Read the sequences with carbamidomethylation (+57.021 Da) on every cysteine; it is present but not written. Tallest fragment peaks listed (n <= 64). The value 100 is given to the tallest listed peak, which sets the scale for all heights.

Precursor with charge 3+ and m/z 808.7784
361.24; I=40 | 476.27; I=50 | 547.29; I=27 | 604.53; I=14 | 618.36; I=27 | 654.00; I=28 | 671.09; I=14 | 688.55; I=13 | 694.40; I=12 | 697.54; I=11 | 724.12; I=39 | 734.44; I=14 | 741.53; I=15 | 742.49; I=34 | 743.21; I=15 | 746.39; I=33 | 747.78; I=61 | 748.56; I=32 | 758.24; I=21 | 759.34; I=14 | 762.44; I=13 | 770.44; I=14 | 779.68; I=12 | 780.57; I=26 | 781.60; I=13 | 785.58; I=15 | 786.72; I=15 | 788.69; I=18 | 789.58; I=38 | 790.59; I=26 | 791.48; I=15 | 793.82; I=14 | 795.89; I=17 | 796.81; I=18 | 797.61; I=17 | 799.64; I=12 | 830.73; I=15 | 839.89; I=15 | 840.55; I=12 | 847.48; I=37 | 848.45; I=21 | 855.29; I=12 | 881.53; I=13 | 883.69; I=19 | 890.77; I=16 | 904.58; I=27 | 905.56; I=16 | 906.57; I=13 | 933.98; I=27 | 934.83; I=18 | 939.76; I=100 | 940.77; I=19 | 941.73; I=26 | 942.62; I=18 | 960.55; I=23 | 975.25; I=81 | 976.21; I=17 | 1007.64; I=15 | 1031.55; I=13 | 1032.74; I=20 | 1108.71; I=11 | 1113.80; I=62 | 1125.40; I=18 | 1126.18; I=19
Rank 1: APAVLATGVGSIAVVSAITQAADWR
How sure: moderate
Close rivals: APAVIATGVGSIAVVSAITQAADWR, very low
Fragment assignments (best match):
361.24  y2
476.27  y3
547.29  y4
604.53  b14(2+)
618.36  y5
654.00  b15(2+)
694.40  y13(2+)
697.54  b16(2+)
724.12  b17-H2O(2+)
746.39  y6
780.57  b9 or b18-H2O(2+)
789.58  b18(2+)
847.48  y7
848.45  y7 iso1
939.76  b21(2+)
960.55  y8
975.25  b22(2+)
1031.55  y9
1032.74  b23(2+)
1108.71  b13

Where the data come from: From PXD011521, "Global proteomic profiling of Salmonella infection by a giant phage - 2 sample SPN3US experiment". Protease: trypsin. The experiment used LTQ Orbitrap Velos as its mass spectrometer. Fragments were measured at unit resolution, so match them within 0.5 m/z.